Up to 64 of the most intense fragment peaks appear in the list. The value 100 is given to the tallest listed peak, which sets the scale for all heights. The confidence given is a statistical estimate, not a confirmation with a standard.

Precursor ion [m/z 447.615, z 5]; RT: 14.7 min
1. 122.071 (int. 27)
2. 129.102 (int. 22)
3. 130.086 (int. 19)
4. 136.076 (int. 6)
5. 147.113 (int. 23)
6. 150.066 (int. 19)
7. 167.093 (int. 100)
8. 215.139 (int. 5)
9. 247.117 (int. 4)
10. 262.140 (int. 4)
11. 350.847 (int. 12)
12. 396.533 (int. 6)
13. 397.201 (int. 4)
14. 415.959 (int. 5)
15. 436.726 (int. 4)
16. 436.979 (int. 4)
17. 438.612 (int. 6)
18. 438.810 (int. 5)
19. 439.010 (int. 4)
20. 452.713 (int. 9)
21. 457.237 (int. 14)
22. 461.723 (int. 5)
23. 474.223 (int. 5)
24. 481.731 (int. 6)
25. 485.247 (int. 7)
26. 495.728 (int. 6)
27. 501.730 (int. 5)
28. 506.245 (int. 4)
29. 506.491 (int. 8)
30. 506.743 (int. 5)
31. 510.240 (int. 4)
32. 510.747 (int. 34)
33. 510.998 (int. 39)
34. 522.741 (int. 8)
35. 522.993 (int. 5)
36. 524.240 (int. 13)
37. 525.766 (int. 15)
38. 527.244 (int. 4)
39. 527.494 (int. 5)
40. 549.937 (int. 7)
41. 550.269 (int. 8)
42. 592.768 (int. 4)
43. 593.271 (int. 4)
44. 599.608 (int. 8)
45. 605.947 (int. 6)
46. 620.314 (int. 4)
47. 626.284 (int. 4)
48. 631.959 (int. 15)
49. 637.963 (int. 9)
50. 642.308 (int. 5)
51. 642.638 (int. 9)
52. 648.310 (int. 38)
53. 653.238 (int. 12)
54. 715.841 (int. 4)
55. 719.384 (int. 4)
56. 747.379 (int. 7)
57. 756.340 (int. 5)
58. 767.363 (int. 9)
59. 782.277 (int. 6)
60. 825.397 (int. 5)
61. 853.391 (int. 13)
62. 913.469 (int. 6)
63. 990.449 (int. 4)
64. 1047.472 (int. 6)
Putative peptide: (+57.02)-HPGGRGNAGGEHHHRINMDK
Probability: 0.25
Also possible: H(+57.02)PGGRGNAGGEHHHRINMDK 0.05; something unlisted 0.70
Observed mass: 2233.039 Da
Assigned peaks under the best match:
147.113: y1
262.140: y2
913.469: y7
457.237: y7^2
525.766: y8^2
350.847: y8^3
396.533: y9^3
715.841: y12^2
648.310: y18^3
1047.472: b11
524.240: b11^2
592.768: b12^2
129.102: y1-H2O
130.086: y1-NH3
167.093: a1
593.271: b12^2 M+1

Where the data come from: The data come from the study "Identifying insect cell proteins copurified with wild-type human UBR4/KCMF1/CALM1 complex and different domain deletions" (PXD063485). The biological source of the sample is Trichoplusia ni. Sample details: strain: High Five cells; material: purified recombinant human UBR4/KCMF1/CALM1 complex with copurified insect proteins; extract: HisTrap affinity and size-exclusion purification. Digestion of the proteins employed trypsin. The mass spectrometer used was Orbitrap Exploris 480, with HCD as the fragmentation method.